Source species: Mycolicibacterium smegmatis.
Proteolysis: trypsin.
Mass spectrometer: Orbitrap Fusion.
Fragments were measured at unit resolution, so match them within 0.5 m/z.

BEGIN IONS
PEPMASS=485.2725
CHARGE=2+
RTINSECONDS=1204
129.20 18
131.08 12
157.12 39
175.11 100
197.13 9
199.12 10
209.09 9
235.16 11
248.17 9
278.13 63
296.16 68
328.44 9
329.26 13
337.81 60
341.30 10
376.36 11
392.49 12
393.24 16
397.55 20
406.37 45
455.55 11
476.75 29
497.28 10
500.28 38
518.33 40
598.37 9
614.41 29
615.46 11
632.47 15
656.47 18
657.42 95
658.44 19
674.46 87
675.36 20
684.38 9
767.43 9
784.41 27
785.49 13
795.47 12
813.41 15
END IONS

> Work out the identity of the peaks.
131.08 = a2, 157.12 = y1-H2O, 175.11 = y1, 197.13 = b4++, 278.13 = b3-H2O, 296.16 = b3, 337.81 = y5++, 393.24 = b4, 406.37 = y6++, 656.47 = y5-H2O, 657.42 = y5-NH3, 658.44 = y5-NH3 isotope, 674.46 = y5, 675.36 = y5 isotope, 767.43 = a7, 795.47 = b7

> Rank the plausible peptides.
{"SAHPVFRR": 0.95}

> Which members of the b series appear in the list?
b3, b4 and b7.

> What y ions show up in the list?
y1, y5 and y6.

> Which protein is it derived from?
Glycogen debranching enzyme GlgX (glgX, I7GFV2), residues 571 to 578.

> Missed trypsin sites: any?
Yes: after R7 (1 in all).